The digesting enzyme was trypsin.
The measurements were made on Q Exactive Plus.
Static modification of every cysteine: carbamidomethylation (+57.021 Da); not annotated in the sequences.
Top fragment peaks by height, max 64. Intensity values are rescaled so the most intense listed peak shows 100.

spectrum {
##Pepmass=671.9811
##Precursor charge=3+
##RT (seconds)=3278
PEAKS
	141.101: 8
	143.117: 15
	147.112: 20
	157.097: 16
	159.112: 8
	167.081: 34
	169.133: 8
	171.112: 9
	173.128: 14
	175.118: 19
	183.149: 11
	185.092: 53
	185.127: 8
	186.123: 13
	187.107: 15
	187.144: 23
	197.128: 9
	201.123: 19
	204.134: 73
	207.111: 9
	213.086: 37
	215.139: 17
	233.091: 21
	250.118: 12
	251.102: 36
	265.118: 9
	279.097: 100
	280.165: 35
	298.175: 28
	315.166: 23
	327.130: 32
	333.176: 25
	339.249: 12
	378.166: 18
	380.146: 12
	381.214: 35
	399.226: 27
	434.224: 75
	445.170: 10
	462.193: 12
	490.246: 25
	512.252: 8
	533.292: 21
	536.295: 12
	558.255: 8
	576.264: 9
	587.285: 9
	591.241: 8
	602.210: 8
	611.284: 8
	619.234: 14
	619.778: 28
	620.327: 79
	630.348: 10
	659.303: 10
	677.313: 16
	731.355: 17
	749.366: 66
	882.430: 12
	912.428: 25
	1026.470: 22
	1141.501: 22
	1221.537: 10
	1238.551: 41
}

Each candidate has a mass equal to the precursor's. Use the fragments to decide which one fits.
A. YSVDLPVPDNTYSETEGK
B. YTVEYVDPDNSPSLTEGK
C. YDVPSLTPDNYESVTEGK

Choice C, YDVPSLTPDNYESVTEGK.

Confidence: high
Ions assigned: y1 at 147.112; int(PS-CO) at 157.097; int(PS-H2O) at 167.081; int(VP-CO) at 169.133; int(SL-CO) at 173.128; int(PS) at 185.092; y2-H2O at 186.123; y2-NH3 at 187.107; int(LT-CO) at 187.144; int(VP) at 197.128; int(SL) at 201.123; y2 at 204.134; int(PD) at 213.086; int(LT) at 215.139; a2 at 251.102; b2 at 279.097; int(PSL-H2O) at 280.165; int(PSL) at 298.175; y3-H2O at 315.166; int(PDN) at 327.130; y3 at 333.176; b3 at 378.166; int(YES) at 380.146; int(PSLT) at 399.226; y4 at 434.224; y5 at 533.292; int(PDNYE) at 619.234; y11^2 at 619.778; y6 at 620.327; y7-H2O at 731.355; y7 at 749.366; y8 at 912.428; y9 at 1026.470; y10 at 1141.501; y11 at 1238.551